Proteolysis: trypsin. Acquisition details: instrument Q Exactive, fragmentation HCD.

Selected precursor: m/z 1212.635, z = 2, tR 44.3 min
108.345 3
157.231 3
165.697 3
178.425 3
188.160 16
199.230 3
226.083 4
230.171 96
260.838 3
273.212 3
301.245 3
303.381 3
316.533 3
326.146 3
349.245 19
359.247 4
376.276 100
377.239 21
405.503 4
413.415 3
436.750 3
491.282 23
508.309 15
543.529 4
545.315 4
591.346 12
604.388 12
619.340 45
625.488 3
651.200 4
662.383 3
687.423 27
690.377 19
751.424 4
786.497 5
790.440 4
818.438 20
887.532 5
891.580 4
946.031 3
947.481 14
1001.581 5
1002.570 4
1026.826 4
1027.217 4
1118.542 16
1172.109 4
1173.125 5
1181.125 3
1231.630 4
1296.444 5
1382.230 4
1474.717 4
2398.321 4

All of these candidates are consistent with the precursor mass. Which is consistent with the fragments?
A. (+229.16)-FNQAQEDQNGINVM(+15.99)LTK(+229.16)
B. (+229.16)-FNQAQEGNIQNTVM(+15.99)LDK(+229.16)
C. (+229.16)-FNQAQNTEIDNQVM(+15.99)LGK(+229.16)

Answer: B, (+229.16)-FNQAQEGNIQNTVM(+15.99)LDK(+229.16). Matched b and y ions: 8 for A, 11 for B and 6 for C.

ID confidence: confident
Interpreted peaks: {"whole tag": 230.17, "a1+": 349.25, "y1-NH3+": 359.25, "y1+": 376.28, "b1+": 377.24, "b2+": 491.28, "a3+": 591.35, "y3+": 604.39, "b3+": 619.34, "a4+": 662.38, "y4-CH4SO+": 687.42, "b4+": 690.38, "y4+": 751.42, "y5-CH4SO+": 786.50, "a5+": 790.44, "b5+": 818.44, "b6+": 947.48, "y7-CH4SO+": 1001.58, "b8+": 1118.54, "b9+": 1231.63}